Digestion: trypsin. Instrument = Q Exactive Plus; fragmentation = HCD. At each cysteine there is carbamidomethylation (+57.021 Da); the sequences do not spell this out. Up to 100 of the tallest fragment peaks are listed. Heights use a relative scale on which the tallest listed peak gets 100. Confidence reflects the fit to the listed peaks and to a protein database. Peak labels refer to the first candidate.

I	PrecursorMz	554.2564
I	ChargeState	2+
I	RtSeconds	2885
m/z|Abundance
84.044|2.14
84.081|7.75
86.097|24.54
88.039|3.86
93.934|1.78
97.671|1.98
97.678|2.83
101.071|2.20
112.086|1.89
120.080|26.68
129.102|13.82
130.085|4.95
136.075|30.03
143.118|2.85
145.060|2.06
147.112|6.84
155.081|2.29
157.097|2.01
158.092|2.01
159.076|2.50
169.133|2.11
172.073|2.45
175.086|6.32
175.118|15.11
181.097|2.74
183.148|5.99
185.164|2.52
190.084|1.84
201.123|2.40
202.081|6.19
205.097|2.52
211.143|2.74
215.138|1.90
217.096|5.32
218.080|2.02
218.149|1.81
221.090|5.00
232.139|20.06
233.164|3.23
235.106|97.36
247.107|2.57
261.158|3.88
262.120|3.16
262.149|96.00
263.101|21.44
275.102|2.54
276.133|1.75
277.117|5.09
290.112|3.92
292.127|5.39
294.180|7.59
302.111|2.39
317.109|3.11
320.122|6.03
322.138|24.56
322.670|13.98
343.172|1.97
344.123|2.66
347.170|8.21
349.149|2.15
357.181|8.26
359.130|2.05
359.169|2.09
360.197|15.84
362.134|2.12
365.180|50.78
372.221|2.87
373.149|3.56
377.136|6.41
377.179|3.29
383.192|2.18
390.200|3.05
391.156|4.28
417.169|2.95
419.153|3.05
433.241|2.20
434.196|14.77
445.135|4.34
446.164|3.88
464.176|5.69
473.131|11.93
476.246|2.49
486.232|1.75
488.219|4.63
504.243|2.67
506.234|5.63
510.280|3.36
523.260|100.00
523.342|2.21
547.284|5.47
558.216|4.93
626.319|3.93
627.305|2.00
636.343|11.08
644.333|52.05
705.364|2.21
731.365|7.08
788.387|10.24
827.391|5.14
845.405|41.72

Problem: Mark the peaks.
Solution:
mz,ion
175.118,y1 +R
262.149,y2 +S
377.179,y3 +N(+0.98)
434.196,y4 +G
547.284,y5 +I
644.333,y6 +P
322.670,y6(2+)
731.365,y7 +S
788.387,y8 +G
845.405,y9 +G
263.101,b2 +DF
320.122,b3 +G
464.176,b5 +GS
158.092,y1-17
359.169,y3-18
417.169,y4-17
626.319,y6-18
627.305,y6-17
357.181,y7-18(2+)
827.391,y9-18
302.111,b3-18
359.130,b4-18
446.164,b5-18
88.039,a1
235.106,a2
292.127,a3
145.060,internal GS
183.148,internal PI-28
202.081,internal GGS
205.097,internal FG
211.143,internal PI
349.149,internal FGGS
383.192,internal PIGN(+0.98)
86.097,immonium L/I
112.086,immonium R-17
120.080,immonium F

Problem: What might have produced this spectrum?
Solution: DFGGSPIGN(+0.98)SR [near certain]

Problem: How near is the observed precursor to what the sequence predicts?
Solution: Using the theoretical m/z of 554.2569, one obtains an error of -0.9 ppm.